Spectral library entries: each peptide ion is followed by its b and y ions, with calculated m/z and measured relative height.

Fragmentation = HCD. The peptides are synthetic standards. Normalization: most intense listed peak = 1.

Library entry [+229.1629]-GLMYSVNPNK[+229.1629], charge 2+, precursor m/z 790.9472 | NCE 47
• 287.1917,0.98 = b1
• 376.2757,0.28 = y1
• 400.2757,1.00 = b2
• 490.3187,0.10 = y2
• 531.3162,0.78 = b3
• 587.3714,0.26 = y3
• 694.3796,0.31 = b4
• 701.4144,0.04 = y4
• 781.4116,0.24 = b5
• 880.4800,0.01 = b6
• 994.5229,0.02 = b7

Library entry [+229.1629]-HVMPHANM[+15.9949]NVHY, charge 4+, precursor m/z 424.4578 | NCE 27
• 182.0812,0.28 = y1
• 184.1182,0.22 = b1(2+)
• 233.6524,0.12 = b2(2+)
• 277.8214,0.22 = b5(3+)
• 299.1726,0.14 = b3(2+)
• 301.5005,0.09 = b6(3+)
• 319.1401,0.41 = y2
• 339.5148,0.33 = b7(3+)
• 340.1471,0.02 = y5(2+)
• 347.6990,0.04 = b4(2+)
• 367.2291,1.00 = b1
• 388.5266,0.12 = b8(3+)
• 397.1685,0.06 = y6(2+)
• 416.2285,0.52 = b5(2+)
• 418.2085,0.08 = y3
• 426.5409,0.13 = b9(3+)
• 432.6871,0.03 = y7(2+)
• 451.7470,0.11 = b6(2+)
• 466.2975,0.85 = b2
• 501.2165,0.26 = y8(2+)
• 505.2500,0.05 = b11(3+)
• 508.7685,0.27 = b7(2+)
• 532.2514,0.12 = y4
• 549.7429,0.65 = y9(2+)
• 582.2862,0.26 = b8(2+)
• 597.3380,0.72 = b3
• 615.2631,0.24 = y10(2+)
• 639.3077,0.69 = b9(2+)
• 664.7974,0.04 = y11(2+)
• 679.2868,0.14 = y5
• 688.8419,0.20 = b10(2+)
• 694.3908,0.04 = b4
• 793.3298,0.14 = y6
• 831.4497,0.02 = b5
• 864.3669,0.15 = y7
• 1001.4258,0.02 = y8

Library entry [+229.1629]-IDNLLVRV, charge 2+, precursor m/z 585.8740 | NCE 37
• 274.1874,0.12 = y2
• 343.2543,0.25 = b1
• 458.2812,0.75 = b2
• 486.3398,0.06 = y4
• 527.3345,0.50 = b7(2+)
• 572.3242,0.56 = b3
• 599.4239,0.06 = y5
• 685.4082,1.00 = b4
• 713.4669,0.75 = y6
• 798.4922,0.88 = b5
• 828.4938,0.31 = y7
• 897.5607,0.31 = b6

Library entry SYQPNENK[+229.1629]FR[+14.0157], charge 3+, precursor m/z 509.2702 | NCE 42
• 189.1346,0.52 = y1
• 251.1026,0.17 = b2
• 336.2030,0.10 = y2
• 347.2341,0.06 = y3(2+)
• 404.2556,0.14 = y4(2+)
• 468.7769,0.08 = y5(2+)
• 525.7983,0.22 = y6(2+)
• 574.3247,1.00 = y7(2+)
• 936.5464,0.02 = y5
• 1050.5894,0.04 = y6

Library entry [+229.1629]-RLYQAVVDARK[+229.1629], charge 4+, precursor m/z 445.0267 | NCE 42
• 193.6393,0.07 = b1(2+)
• 250.1813,0.01 = b2(2+)
• 266.6920,0.03 = y2(2+)
• 302.2106,1.00 = y3(2+)
• 331.7130,0.05 = b3(2+)
• 376.2757,0.29 = y1
• 386.2713,0.04 = b1
• 395.7423,0.27 = b4(2+)
• 409.2583,0.03 = y5(2+)
• 431.2608,0.36 = b5(2+)
• 458.7925,0.05 = y6(2+)
• 480.7950,0.20 = b6(2+)
• 494.3111,0.06 = y7(2+)
• 530.3292,0.05 = b7(2+)
• 558.3403,0.03 = y8(2+)
• 587.8427,0.20 = b8(2+)
• 623.3613,0.01 = b9(2+)
• 662.4187,0.06 = b3
• 696.4141,0.01 = y10(2+)
• 701.4119,0.04 = b10(2+)
• 790.4773,0.05 = b4
• 861.5144,0.09 = b5
• 960.5828,0.04 = b6

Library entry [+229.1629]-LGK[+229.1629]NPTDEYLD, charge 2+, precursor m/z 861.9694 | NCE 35
• 247.1288,0.04 = y2
• 343.2543,0.10 = b1
• 400.2757,0.03 = b2
• 484.8183,0.03 = b5(2+)
• 535.3422,0.08 = b6(2+)
• 592.8556,1.00 = b7(2+)
• 657.3769,0.74 = b8(2+)
• 738.9086,0.31 = b9(2+)
• 757.5336,0.03 = b3
• 795.4506,0.09 = b10(2+)
• 852.3622,0.01 = y7
• 871.5765,0.08 = b4
• 1184.7040,0.03 = b7
• 1313.7466,0.02 = b8
• 1380.6844,0.02 = y10

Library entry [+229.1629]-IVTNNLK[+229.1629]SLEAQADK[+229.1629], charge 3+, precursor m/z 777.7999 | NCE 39
• 343.2543,0.77 = b1
• 376.2757,1.00 = y1
• 442.3227,0.38 = b2
• 491.3027,0.18 = y2
• 543.3704,0.12 = b3
• 562.3398,0.22 = y3
• 621.4027,0.25 = b7(2+)
• 657.4133,0.15 = b4
• 664.9188,0.20 = b8(2+)
• 690.3984,0.13 = y4
• 721.4608,0.09 = b9(2+)
• 724.4297,0.08 = y9(2+)
• 761.4355,0.27 = y5
• 771.4562,0.20 = b5
• 780.9717,0.02 = y10(2+)
• 785.9821,0.23 = b10(2+)
• 821.5006,0.08 = b11(2+)
• 837.9932,0.03 = y11(2+)
• 884.5403,0.11 = b6
• 885.5299,0.12 = b12(2+)
• 890.4781,0.13 = y6
• 895.0146,0.04 = y12(2+)
• 921.0485,0.02 = b13(2+)
• 945.5385,0.06 = y13(2+)
• 978.5620,0.08 = b14(2+)
• 995.0727,0.09 = y14(2+)
• 1003.5621,0.05 = y7
• 1090.5941,0.13 = y8

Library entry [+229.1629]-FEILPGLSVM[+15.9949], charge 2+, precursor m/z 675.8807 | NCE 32
• 166.0532,0.47 = y1
• 265.1216,0.17 = y2
• 352.1537,0.05 = y3
• 377.2386,0.02 = b1
• 506.2812,0.12 = b2
• 619.3653,0.31 = b3
• 732.4493,1.00 = b4
• 829.5021,0.01 = b5
• 886.5236,0.21 = b6
• 999.6076,0.12 = b7
• 1086.6396,0.13 = b8
• 1185.7081,0.03 = b9